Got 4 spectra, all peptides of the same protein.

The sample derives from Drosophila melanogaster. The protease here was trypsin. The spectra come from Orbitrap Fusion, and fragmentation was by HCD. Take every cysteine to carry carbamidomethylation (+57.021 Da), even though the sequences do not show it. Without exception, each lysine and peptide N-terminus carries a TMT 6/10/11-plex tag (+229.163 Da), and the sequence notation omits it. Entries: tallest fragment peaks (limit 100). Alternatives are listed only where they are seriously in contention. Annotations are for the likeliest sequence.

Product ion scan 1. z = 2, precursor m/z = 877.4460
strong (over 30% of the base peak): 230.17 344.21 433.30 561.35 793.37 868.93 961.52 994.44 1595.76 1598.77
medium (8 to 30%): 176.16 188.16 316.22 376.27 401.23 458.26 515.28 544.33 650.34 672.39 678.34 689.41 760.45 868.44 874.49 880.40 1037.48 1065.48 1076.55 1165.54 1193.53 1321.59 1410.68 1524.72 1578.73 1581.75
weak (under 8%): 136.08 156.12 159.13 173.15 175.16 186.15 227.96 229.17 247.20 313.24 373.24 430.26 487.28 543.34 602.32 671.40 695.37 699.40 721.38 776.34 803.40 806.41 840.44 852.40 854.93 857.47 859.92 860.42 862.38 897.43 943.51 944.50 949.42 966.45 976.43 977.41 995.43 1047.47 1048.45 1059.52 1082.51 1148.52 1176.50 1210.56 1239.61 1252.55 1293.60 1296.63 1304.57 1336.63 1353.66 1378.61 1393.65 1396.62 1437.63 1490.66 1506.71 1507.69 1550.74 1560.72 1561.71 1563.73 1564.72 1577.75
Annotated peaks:
376.27	y1
433.30	y2
561.35	y3
689.41	y4
760.45	y5
874.49	y6
961.52	y7
1076.55	y8
1239.61	y9
1296.63	y10
1353.66	y11
1410.68	y12
344.21	b1
401.23	b2
458.26	b3
515.28	b4
678.34	b5
793.37	b6
880.40	b7
994.44	b8
1065.48	b9
1193.53	b10
1321.59	b11
1378.61	b12
543.34	y3-H2O
544.33	y3-NH3
671.40	y4-H2O
672.39	y4-NH3
857.47	y6-NH3
943.51	y7-H2O
944.50	y7-NH3
1059.52	y8-NH3
1336.63	y11-NH3
1393.65	y12-NH3
776.34	b6-NH3
862.38	b7-H2O
976.43	b8-H2O
977.41	b8-NH3
1047.47	b9-H2O
1048.45	b9-NH3
1176.50	b10-NH3
1304.57	b11-NH3
316.22	a1
373.24	a2
430.26	a3
487.28	a4
650.34	a5
852.40	a7
966.45	a8
1037.48	a9
1165.54	a10
1293.60	a11
868.44	prec-H2O++
868.93	prec-NH3++
136.08	Imm-Y
230.17	intact tag
Possible peptides:
1) NGGGYDSNAQQGK, 0.99

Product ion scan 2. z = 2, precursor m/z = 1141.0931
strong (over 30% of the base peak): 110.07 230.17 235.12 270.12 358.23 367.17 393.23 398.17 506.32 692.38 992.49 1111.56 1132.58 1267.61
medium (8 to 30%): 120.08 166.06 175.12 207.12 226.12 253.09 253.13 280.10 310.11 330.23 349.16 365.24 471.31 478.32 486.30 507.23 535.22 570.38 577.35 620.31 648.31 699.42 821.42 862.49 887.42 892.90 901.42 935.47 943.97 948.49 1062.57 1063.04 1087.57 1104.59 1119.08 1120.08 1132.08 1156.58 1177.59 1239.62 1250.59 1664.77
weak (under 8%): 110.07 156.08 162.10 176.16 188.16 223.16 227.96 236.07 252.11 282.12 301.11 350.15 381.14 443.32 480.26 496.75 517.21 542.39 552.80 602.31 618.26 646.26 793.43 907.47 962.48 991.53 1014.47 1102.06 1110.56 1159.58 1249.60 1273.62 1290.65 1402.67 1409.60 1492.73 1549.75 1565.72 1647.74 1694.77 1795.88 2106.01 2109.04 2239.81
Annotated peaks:
175.12	y1
486.30	y4
1104.59	y9
552.80	y9++
1290.65	y11
962.48	y16++
358.23	b1
471.31	b2
570.38	b3
699.42	b4
862.49	b5
991.53	b6
1062.57	b7
1177.59	b8
1795.88	b13
480.26	y8-NH3++
1087.57	y9-NH3
1273.62	y11-NH3
1565.72	y13-NH3
1694.77	y14-NH3
1159.58	b8-H2O
1402.67	b10-NH3
330.23	a1
443.32	a2
542.39	a3
1132.08	prec-H2O++
1132.58	prec-NH3++
230.17	intact tag
Possible peptides:
1) QIVEYEADQNGYRPTIR, 0.99

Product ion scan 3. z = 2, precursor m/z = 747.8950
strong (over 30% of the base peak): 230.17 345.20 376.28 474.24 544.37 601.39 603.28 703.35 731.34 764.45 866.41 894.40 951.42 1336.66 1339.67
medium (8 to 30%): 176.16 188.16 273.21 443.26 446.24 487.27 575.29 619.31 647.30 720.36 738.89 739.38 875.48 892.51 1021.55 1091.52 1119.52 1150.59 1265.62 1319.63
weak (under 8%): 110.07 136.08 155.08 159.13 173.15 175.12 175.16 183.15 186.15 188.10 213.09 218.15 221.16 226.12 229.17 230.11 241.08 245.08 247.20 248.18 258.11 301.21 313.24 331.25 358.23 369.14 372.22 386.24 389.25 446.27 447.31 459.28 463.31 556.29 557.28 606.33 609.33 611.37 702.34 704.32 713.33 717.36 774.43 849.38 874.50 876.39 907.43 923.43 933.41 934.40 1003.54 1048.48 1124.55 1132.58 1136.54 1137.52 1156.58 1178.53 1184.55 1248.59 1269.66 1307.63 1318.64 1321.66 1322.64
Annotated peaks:
376.28	y1
447.31	y2
544.37	y3
601.39	y4
764.45	y5
892.51	y6
1021.55	y7
1150.59	y8
345.20	b1
474.24	b2
603.28	b3
731.34	b4
894.40	b5
951.42	b6
1048.48	b7
1119.52	b8
875.48	y6-NH3
1003.54	y7-H2O
1132.58	y8-H2O
713.33	b4-H2O
876.39	b5-H2O
933.41	b6-H2O
934.40	b6-NH3
446.24	a2
575.29	a3
703.35	a4
866.41	a5
923.43	a6
1091.52	a8
738.89	prec-H2O++
739.38	prec-NH3++
155.08	int. GP
226.12	int. GPA
230.11	int. EQ-CO
258.11	int. EQ
136.08	Imm-Y
230.17	intact tag
Possible peptides:
1) DEEQYGPAK, 0.99

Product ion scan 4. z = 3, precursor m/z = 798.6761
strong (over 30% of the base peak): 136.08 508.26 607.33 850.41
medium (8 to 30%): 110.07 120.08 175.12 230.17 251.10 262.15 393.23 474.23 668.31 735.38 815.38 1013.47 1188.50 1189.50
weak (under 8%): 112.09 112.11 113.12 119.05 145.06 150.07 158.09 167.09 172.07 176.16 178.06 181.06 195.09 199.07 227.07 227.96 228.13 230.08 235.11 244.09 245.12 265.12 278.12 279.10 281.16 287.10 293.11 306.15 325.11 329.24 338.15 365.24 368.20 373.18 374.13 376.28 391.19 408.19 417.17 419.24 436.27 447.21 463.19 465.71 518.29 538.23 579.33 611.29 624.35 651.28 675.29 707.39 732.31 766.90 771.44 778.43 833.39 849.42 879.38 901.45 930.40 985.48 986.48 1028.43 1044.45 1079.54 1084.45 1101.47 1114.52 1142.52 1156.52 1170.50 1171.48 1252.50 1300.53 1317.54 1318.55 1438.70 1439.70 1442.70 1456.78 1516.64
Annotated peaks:
175.12	y1
262.15	y2
391.19	y3
538.23	y4
675.29	y5
338.15	y5++
732.31	y6
879.38	y7
1252.50	y11
393.23	b1
508.26	b2
607.33	b3
735.38	b4
850.41	b5
1013.47	b6
1142.52	b7
158.09	y1-NH3
245.12	y2-NH3
373.18	y3-H2O
474.23	y4-CH4SO
611.29	y5-CH4SO
306.15	y5-CH4SO++
668.31	y6-CH4SO
815.38	y7-CH4SO
930.40	y8-CH4SO
1044.45	y9-CH4SO
1101.47	y10-CH4SO
1188.50	y11-CH4SO
1317.54	y12-CH4SO
833.39	b5-NH3
365.24	a1
579.33	a3
707.39	a4
985.48	a6
1114.52	a7
145.06	int. SG
167.09	int. GH-CO
172.07	int. GN
195.09	int. GH
228.13	int. VQ
230.08	int. ND
244.09	int. QD
251.10	int. DY-CO
265.12	int. YE-CO
279.10	int. DY
287.10	int. GND
293.11	int. YE
374.13	int. SGND
110.07	Imm-H
112.09	Imm-R-NH3
120.08	Imm-F
136.08	Imm-Y
230.17	intact tag
1189.50	y11-CH4SO isotope
1318.55	y12-CH4SO isotope
Possible peptides:
1) YDVQDYESGNDFGHM(+15.99)ESR, 0.99

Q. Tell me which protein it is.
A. Cuticular protein 56F (Cpr56F, Q7JZJ3).

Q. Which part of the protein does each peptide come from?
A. DEEQYGPAK (119-127), YDVQDYESGNDFGHMESR (132-149), QIVEYEADQNGYRPTIR (168-184), NGGGYDSNAQQGK (201-213).

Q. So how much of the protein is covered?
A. Sequence coverage: 57/217 residues, 26%.